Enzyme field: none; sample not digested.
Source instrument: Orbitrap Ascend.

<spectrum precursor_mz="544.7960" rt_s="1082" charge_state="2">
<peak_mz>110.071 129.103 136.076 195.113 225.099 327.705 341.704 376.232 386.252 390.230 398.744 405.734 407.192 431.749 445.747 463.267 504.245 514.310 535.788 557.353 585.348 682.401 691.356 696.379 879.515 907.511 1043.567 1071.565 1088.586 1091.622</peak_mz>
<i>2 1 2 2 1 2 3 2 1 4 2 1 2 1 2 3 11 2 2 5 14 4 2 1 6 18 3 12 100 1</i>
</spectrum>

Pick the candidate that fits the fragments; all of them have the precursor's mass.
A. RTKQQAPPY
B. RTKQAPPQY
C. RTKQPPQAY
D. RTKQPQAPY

RTKQAPPQY, option B.

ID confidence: 0.99
Peak labels:
  407.192 y3
  504.245 y4
  386.252 b3
  514.310 b4
  585.348 b5
  682.401 b6
  341.704 b6^2+
  390.230 b7^2+
  907.511 b8
  445.747 b8-NH3^2+
  557.353 a5
  879.515 a8
  535.788 p-H2O^2+
  1088.586 p
  136.076 imm. Y